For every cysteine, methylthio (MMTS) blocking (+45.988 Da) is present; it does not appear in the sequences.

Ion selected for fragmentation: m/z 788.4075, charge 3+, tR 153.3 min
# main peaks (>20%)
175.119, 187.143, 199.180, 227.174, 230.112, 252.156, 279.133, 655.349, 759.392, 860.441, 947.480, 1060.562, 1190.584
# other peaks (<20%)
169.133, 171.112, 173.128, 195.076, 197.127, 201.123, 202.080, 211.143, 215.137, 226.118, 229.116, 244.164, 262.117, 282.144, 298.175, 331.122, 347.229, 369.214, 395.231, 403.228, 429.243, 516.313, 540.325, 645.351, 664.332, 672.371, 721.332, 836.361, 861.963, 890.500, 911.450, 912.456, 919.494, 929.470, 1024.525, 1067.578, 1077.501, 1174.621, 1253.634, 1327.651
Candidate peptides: {"FNSPIISTSDQLISTNELLDR": 0.99}
Modifications: none
Molecular formula: C102H167N27O37
Matched intensity: 59%
Bonds covered: 11 of 20
Order not fixed by the main ion series: F1-N2, S3-I6, D10-Q11, I13-N16, L19-D20
Ion assignments: 173.128 is int IS-28; 175.119 is y1; 199.180 is int II-28; 201.123 is int IS; 202.080 is int NS; 211.143 is int PI; 227.174 is int II; 229.116 is int LD; 262.117 is b2; 298.175 is int SPI; 331.122 is int SDQ; 403.228 is y3; 516.313 is y4; 645.351 is y5; 655.349 is b6-17; 672.371 is b6; 759.392 is b7; 860.441 is b8; 929.470 is b9-18; 947.480 is b9; 1060.562 is y9; 1190.584 is b11

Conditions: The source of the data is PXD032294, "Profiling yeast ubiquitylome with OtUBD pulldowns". Taxon: Saccharomyces cerevisiae. Recorded for this sample: material: whole cell lysate, affinity pulldown eluate; medium: YPD; time: mid-exponential phase. Digestion: trypsin. Recorded on Q Exactive.